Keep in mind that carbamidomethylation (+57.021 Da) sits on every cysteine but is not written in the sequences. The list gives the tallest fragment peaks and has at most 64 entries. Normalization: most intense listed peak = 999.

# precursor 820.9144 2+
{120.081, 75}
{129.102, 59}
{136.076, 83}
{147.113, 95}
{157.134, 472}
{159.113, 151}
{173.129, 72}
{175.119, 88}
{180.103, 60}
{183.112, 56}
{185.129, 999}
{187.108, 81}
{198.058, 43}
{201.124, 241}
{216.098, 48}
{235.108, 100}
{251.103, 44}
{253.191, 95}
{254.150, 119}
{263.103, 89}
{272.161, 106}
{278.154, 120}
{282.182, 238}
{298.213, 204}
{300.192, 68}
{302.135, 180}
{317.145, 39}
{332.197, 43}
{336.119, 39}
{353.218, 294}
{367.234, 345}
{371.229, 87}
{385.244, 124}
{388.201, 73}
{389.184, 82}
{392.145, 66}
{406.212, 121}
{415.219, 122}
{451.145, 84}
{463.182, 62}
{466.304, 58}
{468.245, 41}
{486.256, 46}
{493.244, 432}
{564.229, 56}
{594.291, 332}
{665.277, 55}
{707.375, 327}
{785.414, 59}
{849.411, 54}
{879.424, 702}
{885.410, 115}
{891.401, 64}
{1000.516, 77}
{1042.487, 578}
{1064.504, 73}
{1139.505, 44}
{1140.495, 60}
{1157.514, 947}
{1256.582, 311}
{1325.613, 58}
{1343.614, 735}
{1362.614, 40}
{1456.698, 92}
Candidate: LAISVDYGDLTSQMK
Probability correct: 99%
Monoisotopic mass: 1639.8127 Da
Mass error: +0.9 ppm
Intensity explained: 84%
Backbone bonds with an ion: 12 of 14
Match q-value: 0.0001
From protein: Chemotaxis protein CheA (GQ588_11660, A0A857DPU8)
Position in protein: 109-123
Protein's organism: Dehalobacter restrictus
Observed mass: 1639.814 Da
Residues whose order the peaks leave open: L1-A2, G8-D9
Peak labels:
- y1, 147.113
- y2, 278.154
- y3, 406.212
- y4, 493.244
- y5, 594.291
- y6, 707.375
- y8, 879.424
- y9, 1042.487
- y10, 1157.514
- y11, 1256.582
- y12, 1343.614
- y13, 1456.698
- b2, 185.129
- b3, 298.213
- b4, 385.244
- y1-H2O, 129.102
- y3-H2O, 388.201
- y3-NH3, 389.184
- y10-H2O, 1139.505
- y10-NH3, 1140.495
- y12-H2O, 1325.613
- b4-H2O, 367.234
- b5-H2O, 466.304
- a2, 157.134
- internal SV-CO, 159.113
- internal IS-CO, 173.129
- internal IS-H2O, 183.112
- internal SV, 187.108
- internal IS, 201.124
- internal SQ, 216.098
- internal AIS-H2O, 254.150
- internal AIS, 272.161
- internal ISV-H2O, 282.182
- internal ISV, 300.192
- internal SVD, 302.135
- internal TSQ, 317.145
- internal DYG, 336.119
- internal AISV, 371.229
- internal ISVD, 415.219
- internal DYGD, 451.145
- imm. Y, 136.076

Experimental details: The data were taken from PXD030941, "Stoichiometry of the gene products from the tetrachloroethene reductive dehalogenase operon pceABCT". Organism(s): Dehalobacter restrictus. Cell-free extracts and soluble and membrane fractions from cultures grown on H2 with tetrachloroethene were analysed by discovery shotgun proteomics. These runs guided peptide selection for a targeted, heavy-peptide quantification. Enzymatic digestion was performed using trypsin. Note that the data were acquired on Orbitrap Exploris 480 with HCD fragmentation.